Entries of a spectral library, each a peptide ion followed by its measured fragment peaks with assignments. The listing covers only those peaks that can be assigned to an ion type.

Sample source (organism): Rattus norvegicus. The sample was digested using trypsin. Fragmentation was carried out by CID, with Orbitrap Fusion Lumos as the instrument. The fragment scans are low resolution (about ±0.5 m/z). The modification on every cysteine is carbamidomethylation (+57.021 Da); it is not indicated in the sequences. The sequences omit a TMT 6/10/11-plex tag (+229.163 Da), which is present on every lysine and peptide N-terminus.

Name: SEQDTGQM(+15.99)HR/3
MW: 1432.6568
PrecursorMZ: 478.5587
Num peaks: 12
322.75 8 y5^2
373.20 100 y6^2
446.21 48 b2
447.22 12 b2 isotope
472.66 53 p-H2O^3
561.63 14 b8^2
574.25 8 b3
630.40 11 b9^2
644.25 32 y5
645.25 7 y5 isotope
689.30 68 b4
690.20 12 b4 isotope
Reliability: 99%

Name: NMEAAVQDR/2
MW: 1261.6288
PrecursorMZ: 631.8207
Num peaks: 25
344.22 12 b1
401.18 5 y3-NH3
447.35 8 a2
475.21 7 b2
517.27 7 y4
576.20 5 a3
586.28 7 b3-H2O
588.24 7 y5
604.27 26 b3
623.08 100 p-H2O^2
659.30 27 y6
660.29 4 y6 isotope
675.30 14 b4
676.30 5 b4 isotope
746.34 34 b5
747.34 6 b5 isotope
788.31 15 y7
817.43 3 a6
845.47 32 b6
846.35 4 b6 isotope
919.41 18 y8
973.57 10 b7
1071.51 4 b8-NH3
1088.55 74 b8
1089.40 7 b8 isotope
Reliability: 99%